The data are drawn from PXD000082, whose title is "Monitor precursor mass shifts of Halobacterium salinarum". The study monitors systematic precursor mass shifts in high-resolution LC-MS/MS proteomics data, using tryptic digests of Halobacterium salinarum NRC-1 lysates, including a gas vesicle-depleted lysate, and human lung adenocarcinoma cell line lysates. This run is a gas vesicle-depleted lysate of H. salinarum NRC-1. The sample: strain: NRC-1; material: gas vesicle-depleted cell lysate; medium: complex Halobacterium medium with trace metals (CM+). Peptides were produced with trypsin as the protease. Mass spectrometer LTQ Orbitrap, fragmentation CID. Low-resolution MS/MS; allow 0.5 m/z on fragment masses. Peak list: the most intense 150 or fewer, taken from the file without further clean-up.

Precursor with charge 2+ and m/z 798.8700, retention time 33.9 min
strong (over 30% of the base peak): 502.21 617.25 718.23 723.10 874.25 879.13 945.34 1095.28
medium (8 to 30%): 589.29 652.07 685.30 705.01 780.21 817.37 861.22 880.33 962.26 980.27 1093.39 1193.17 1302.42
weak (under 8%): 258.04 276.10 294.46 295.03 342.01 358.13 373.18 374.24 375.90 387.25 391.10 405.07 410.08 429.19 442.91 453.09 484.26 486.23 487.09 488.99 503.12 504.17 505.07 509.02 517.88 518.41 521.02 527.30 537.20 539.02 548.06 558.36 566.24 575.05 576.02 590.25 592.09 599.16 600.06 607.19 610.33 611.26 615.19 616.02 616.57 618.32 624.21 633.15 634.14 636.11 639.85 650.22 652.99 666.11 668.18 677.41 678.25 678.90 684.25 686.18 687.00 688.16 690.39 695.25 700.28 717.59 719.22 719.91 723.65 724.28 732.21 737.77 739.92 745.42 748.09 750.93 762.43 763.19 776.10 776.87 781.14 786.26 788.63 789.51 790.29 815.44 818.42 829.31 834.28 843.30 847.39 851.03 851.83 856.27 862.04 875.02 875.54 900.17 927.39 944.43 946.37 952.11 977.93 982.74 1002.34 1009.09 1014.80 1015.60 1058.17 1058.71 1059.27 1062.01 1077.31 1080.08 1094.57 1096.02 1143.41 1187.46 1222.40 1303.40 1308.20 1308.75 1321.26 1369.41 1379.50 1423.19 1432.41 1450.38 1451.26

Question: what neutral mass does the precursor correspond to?
1595.725 Da, from (m/z − 1.00728) × 2.

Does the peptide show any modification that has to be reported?
None.

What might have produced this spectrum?
FFDELAGVTDPEEK
How sure: 90%

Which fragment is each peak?
718.23  y6
874.25  y8
879.13  b8
617.25  y5
945.34  y9
502.21  y4
1095.28  b10
723.10  b6
980.27  b9
962.26  b9-H2O
780.21  b7
652.07  b5
817.37  y7
1302.42  y12
861.22  b8-H2O
705.01  b6-H2O
1450.38  b13
599.16  y5-H2O
781.14  b7 iso1
634.14  b5-H2O
618.32  y5 iso1
276.10  y2
1077.31  b10-H2O
539.02  b4
410.08  b3
405.07  y3
1187.46  y11
695.25  a6
624.21  a5
719.22  y6 iso1
946.37  y9 iso1
856.27  y8-H2O
927.39  y9-H2O
652.99  b5 iso1
503.12  y4 iso1
1451.26  b13 iso1
862.04  b8-H2O iso1
818.42  y7 iso1

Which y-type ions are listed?
y2, y3, y4, y5, y6, y7, y8, y9, y11 and y12.

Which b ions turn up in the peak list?
b3, b4, b5, b6, b7, b8, b9, b10 and b13.

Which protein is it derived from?
GMP synthase [glutamine-hydrolyzing] subunit B (guaAB, Q9HP33, Halobacterium salinarum), residues 86 to 99.

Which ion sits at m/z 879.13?
The peak at m/z 879.13 comes from b8, that is, the first 8 residues (FFDELAGV), charge 1+.